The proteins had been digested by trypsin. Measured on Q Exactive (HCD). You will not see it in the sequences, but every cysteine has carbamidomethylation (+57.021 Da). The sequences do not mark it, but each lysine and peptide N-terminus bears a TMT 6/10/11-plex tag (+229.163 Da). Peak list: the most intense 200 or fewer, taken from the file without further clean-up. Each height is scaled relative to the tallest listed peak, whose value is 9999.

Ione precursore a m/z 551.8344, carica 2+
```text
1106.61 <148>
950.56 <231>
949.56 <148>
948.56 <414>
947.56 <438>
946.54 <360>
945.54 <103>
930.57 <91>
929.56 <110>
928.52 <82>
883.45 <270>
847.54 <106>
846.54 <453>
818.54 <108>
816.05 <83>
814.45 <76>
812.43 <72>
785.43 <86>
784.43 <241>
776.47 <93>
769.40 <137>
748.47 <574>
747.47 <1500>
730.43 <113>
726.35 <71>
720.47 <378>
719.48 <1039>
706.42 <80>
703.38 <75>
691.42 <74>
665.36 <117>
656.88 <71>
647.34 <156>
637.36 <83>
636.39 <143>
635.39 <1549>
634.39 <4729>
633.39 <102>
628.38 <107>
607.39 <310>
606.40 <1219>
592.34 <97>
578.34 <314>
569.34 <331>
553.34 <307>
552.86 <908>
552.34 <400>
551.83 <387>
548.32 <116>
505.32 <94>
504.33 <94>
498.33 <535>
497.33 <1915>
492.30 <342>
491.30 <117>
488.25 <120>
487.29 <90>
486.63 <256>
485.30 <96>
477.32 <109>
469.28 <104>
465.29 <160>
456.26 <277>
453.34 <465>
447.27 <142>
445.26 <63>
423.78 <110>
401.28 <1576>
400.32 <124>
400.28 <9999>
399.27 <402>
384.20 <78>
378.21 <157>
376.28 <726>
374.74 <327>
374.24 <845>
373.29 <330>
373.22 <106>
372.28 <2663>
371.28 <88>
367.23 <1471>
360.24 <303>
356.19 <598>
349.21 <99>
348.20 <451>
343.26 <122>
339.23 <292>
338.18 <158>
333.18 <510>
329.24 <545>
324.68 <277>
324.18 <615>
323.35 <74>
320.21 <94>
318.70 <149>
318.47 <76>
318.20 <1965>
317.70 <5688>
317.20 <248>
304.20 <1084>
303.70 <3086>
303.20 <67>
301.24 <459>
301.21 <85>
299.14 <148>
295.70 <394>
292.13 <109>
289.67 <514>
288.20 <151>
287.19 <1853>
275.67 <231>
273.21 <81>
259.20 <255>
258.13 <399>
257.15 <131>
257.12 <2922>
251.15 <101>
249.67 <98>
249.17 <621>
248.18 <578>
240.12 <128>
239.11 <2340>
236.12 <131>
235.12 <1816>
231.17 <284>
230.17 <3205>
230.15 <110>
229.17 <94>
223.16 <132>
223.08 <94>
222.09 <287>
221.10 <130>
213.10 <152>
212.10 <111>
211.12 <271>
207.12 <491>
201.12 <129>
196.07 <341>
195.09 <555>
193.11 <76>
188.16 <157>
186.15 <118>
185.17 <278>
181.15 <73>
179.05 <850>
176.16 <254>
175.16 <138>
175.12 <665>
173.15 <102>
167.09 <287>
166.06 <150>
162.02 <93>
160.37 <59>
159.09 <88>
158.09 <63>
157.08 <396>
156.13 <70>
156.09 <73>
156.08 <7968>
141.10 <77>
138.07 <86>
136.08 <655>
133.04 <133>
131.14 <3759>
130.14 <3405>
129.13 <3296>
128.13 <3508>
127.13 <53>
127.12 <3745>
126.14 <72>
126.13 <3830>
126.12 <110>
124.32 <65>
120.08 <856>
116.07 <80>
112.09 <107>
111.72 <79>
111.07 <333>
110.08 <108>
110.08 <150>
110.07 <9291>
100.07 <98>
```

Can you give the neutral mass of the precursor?
Take the m/z, subtract 1.00728, multiply what remains by 2, and you get 1101.654 Da.

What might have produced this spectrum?
GIPHLVTH
Conf.: near certain, 99%
Close rivals: none

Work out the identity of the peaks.
immonium H (110.07); immonium H M+1 (111.07); reporter (126.12); reporter (126.13); reporter (126.14); reporter (127.12); reporter (127.13); reporter (128.13); reporter (129.13); reporter (130.14); reporter (131.14); y1-H2O (138.07); y1 (156.08); y1 M+1 (157.08); internal VT (201.12); internal PH-CO (207.12); internal HL-CO (223.16); cleaved tag (230.17); cleaved tag M+1 (231.17); internal PH (235.12); internal PH M+1 (236.12); y2-H2O (239.11); y2-H2O M+1 (240.12); internal HL (251.15); y2 (257.12); y2 M+1 (258.13); a1 (259.20); b1 (287.19); b1 M+1 (288.20); b4 2+ (317.70); b4 2+ M+1 (318.20); b4 2+ M+2 (318.70); y3-H2O (338.18); internal IPH (348.20); internal IPH M+1 (349.21); y3 (356.19); a2 (372.28); a2 M+1 (373.29); b5 2+ (374.24); b5 2+ M+1 (374.74); b2 (400.28); b2 M+1 (401.28); b6 2+ (423.78); internal PHLV (447.27); b7-H2O 2+ (465.29); y4 (469.28); b3 (497.33); b3 M+1 (498.33); internal PHLVT (548.32); precursor 2+ (551.83); precursor 2+ M+1 (552.34); b4 (634.39); b4 M+1 (635.39); a5 (719.48); b5 (747.47); b5 M+1 (748.47); b6 (846.54); b6 M+1 (847.54)

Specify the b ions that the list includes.
b1, b2, b3, b4, b5 and b6.

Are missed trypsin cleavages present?
Zero missed sites.

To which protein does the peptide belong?
Small ribosomal subunit protein eS4, X isoform (RPS4X, P62701), residues 135 to 142 (shared; other genes: 2).

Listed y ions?
y1, y2, y3 and y4.